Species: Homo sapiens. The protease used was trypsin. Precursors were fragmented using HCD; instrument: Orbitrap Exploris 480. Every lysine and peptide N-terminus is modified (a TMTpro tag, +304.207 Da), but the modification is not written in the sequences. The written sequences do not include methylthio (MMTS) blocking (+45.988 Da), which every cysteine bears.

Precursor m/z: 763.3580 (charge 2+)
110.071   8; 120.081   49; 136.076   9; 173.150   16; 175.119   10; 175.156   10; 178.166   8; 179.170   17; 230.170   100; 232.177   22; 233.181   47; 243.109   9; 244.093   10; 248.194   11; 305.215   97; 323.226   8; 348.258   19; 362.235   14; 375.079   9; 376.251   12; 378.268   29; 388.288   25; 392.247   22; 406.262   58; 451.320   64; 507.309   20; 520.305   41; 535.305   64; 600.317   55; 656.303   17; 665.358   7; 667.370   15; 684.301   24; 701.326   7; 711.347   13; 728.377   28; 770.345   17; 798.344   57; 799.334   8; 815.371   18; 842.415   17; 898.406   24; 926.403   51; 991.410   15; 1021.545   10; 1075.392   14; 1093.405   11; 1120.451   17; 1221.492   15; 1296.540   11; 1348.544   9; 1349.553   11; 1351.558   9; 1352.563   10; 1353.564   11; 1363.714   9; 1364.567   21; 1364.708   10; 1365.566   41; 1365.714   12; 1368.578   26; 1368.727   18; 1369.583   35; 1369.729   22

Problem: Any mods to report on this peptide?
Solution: Modifications to report: none.

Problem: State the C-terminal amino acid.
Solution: Lysine, written K.

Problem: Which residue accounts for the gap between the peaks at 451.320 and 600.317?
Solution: gap=148.997; residue=cysteine (C) with methylthio (MMTS) blocking; residue mass=148.997

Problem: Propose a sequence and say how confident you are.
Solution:
1) TECNQCK - 99%

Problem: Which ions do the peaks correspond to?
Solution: 305.215 is tag ion | 378.268 is a1 | 406.262 is b1 | 451.320 is y1 | 507.309 is a2 | 535.305 is b2 | 600.317 is y2 | 656.303 is a3 | 684.301 is b3 | 711.347 is y3-NH3 | 728.377 is y3 | 770.345 is a4 | 798.344 is b4 | 842.415 is y4 | 898.406 is a5 | 926.403 is b5 | 991.410 is y5 | 1075.392 is b6 | 1120.451 is y6

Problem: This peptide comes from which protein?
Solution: RNA-binding protein EWS (EWSR1, Q01844), residues 538 to 544.

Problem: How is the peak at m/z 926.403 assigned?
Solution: Ion: b5. m/z: 926.403. Corresponds to the first 5 residues (TECNQ), charge 1+.

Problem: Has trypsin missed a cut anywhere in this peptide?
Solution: It has none.

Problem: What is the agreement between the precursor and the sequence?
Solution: Theoretical m/z = 763.3600, thus error = -2.6 ppm.